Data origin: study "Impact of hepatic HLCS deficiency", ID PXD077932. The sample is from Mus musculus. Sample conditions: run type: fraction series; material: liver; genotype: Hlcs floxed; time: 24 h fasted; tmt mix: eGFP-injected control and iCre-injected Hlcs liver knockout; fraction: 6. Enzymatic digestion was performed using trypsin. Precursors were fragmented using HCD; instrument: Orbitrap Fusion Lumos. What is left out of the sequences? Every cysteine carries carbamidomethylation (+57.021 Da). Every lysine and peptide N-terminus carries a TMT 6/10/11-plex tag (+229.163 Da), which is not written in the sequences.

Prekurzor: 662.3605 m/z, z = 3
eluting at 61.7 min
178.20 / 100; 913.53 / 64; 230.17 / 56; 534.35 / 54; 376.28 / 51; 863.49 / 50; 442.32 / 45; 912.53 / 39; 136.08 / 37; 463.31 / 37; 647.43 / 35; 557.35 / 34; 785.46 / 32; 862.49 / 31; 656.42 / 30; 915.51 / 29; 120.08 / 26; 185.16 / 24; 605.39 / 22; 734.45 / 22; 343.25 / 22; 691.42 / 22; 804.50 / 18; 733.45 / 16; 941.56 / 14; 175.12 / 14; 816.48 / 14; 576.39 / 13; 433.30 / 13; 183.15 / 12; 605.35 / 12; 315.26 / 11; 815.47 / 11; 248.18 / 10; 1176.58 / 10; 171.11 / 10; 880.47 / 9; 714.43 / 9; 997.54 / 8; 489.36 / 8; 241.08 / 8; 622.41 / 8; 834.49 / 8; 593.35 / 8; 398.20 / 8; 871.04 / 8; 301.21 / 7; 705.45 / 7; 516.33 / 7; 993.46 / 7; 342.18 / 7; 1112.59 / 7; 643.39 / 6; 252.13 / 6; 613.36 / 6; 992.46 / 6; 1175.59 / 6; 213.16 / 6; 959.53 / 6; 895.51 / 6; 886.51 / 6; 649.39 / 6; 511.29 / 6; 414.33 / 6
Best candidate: LVDVEEM(ox)NYLASK (confidence 99%)
Modifications: oxidation on M7
Matched intensity: 38%
Source protein: Long-chain-fatty-acid--CoA ligase 1 (Acsl1, P41216)
Protein positions: 492-504
Assigned peaks:
- Imm-Y, 136.08
- cleaved tag, 230.17
- a1+, 315.26
- b1+, 343.25
- y1+, 376.28
- a2+, 414.33
- b2+, 442.32
- y2+, 463.31
- y3-H2O+, 516.33
- y3+, 534.35
- b3+, 557.35
- y4+, 647.43
- b4+, 656.42
- b5+, 785.46
- b7-CH4SO+, 997.54
- b8+, 1175.59